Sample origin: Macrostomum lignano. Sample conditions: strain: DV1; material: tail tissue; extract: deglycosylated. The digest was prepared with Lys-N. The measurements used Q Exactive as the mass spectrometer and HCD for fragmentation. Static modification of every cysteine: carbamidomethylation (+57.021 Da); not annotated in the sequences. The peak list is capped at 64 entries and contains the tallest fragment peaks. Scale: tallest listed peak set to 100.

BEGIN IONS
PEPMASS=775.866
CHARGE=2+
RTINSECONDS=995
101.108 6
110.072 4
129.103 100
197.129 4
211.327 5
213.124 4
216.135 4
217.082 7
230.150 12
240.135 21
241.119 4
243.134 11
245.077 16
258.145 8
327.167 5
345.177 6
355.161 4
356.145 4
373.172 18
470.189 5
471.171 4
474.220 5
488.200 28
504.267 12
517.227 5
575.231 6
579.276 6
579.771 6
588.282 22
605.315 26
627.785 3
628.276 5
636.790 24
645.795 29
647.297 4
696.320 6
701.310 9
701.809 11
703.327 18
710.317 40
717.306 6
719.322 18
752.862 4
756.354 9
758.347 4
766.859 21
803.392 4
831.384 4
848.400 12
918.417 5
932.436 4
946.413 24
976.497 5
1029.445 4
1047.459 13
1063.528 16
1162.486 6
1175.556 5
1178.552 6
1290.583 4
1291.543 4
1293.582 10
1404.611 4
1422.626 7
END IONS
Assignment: KEDDSKAGDTKDEL
Confidence in the match: 0.99
Mods: none | Formula: C62H103N17O29 | Calculated monoisotopic mass: 1549.7108 Da | Intensity explained: 74% | Bond coverage: 12 of 13
Interpreted peaks: 504.267 -> y4; 605.315 -> y5; 848.400 -> y8; 976.497 -> y9; 1063.528 -> y10; 1178.552 -> y11; 1293.582 -> y12; 647.297 -> y12²⁺; 1422.626 -> y13; 258.145 -> b2; 373.172 -> b3; 488.200 -> b4; 575.231 -> b5; 703.327 -> b6; 831.384 -> b8; 946.413 -> b9; 1047.459 -> b10; 1175.556 -> b11; 588.282 -> b11²⁺; 1290.583 -> b12; 645.795 -> b12²⁺; 710.317 -> b13²⁺; 243.134 -> y2-H2O; 1404.611 -> y13-H2O; 240.135 -> b2-H2O; 241.119 -> b2-NH3; 355.161 -> b3-H2O; 356.145 -> b3-NH3; 470.189 -> b4-H2O; 471.171 -> b4-NH3; 756.354 -> b7-H2O; 1029.445 -> b10-H2O; 579.276 -> b11-H2O²⁺; 579.771 -> b11-NH3²⁺; 636.790 -> b12-H2O²⁺; 701.310 -> b13-H2O²⁺; 701.809 -> b13-NH3²⁺; 101.108 -> a1; 230.150 -> a2; 345.177 -> a3; 803.392 -> a8; 918.417 -> a9; 766.859 -> p-H2O²⁺; 216.135 -> SK internal; 217.082 -> DT internal; 245.077 -> ED internal; 474.220 -> TKDE internal